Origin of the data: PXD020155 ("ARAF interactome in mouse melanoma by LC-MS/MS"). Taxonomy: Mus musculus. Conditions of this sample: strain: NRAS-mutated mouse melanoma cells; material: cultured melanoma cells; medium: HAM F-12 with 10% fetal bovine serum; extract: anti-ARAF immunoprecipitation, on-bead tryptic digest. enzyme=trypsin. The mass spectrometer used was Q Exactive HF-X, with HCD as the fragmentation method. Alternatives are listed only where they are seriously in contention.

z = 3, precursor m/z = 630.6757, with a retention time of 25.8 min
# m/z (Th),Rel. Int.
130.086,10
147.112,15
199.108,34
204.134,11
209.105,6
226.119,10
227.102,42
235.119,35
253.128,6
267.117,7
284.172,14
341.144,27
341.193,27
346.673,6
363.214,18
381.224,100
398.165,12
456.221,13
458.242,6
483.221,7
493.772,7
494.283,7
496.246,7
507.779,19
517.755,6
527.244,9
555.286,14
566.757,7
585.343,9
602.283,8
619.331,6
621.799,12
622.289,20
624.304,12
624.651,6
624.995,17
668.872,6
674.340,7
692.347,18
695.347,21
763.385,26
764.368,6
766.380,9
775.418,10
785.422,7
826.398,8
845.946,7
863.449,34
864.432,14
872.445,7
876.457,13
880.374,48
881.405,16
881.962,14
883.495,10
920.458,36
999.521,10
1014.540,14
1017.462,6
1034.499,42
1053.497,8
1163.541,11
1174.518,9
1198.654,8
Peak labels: 147.112 y1 +K; 204.134 y2 +G; 341.193 y3 +H; 456.221 y4 +D; 555.286 y5 +V; 692.347 y6 +H; 346.673 y6^2; 763.385 y7 +A; 876.457 y8 +I; 845.946 y15^2; 458.242 b8^2; 1014.540 b9 +V; 507.779 b9^2; 1198.654 b11 +IA; 775.418 b14^2 +HVD; 872.445 b16^2 +HG; 130.086 y1-17; 674.340 y6-18; 863.449 b16-18^2; 624.995 precursor-17^3
Best hit: KANIRNMSVIAHVDHGK
Match probability: 99%
Other contenders: nothing close
Molecular formula: C80H136N28O23S
Mass error: -0.1 ppm
Taxon: Mus musculus
Measured neutral mass: 1889.005 Da